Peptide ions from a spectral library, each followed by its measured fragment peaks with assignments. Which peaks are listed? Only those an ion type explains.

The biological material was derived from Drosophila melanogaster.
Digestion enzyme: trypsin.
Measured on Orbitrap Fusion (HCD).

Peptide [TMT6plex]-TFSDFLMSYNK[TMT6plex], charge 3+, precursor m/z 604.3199
[680.345, 999] b4
[827.414, 737] b5
[490.319, 483] y2
[740.414, 358] y4
[940.498, 330] b6
[653.382, 235] y3
[230.170, 233] tag ion
[376.276, 202] y1
[120.081, 181] imm(F)
[136.076, 152] imm(Y)
[871.455, 130] y5
[799.419, 119] a5
[223.108, 115] internal SY-CO
[912.503, 81] a6
[473.292, 76] y2-NH3
[1140.560, 49] b8-H2O
[331.218, 46] b1
[478.286, 42] b2
[565.318, 35] b3
[1071.538, 28] b7
[853.444, 26] y5-H2O
[723.385, 24] y4-NH3
[722.404, 23] y4-H2O
[662.335, 22] b4-H2O
[219.080, 21] internal MS
[191.085, 20] internal MS-CO
[636.355, 17] y3-NH3
[251.103, 16] internal SY
[201.069, 14] internal MS-H2O
[547.308, 13] b3-H2O
[809.402, 12] b5-H2O
[1158.571, 12] b8
Estimated confidence: confident, 99%

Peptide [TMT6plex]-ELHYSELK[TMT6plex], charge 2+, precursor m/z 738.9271
[359.213, 999] b1
[230.170, 789] tag ion
[609.356, 705] b3
[472.297, 700] b2
[868.499, 695] y5
[705.435, 679] y4
[376.276, 447] y1
[489.360, 362] y2
[1005.558, 359] y6
[331.218, 325] a1
[581.361, 314] a3
[772.420, 284] b4
[988.495, 253] b6
[444.302, 235] a2
[618.403, 170] y3
[1118.643, 164] y7
[744.424, 136] a4
[859.452, 133] b5
[1101.579, 114] b7
[251.150, 102] internal LH
[301.130, 92] internal HY
[960.500, 88] a6
[729.922, 68] prec-H2O(2+)
[503.282, 61] y6(2+)
[273.135, 60] internal HY-CO
[970.483, 58] b6-H2O
[414.214, 47] internal LHY
[841.442, 45] b5-H2O
Estimated confidence: confident, 99%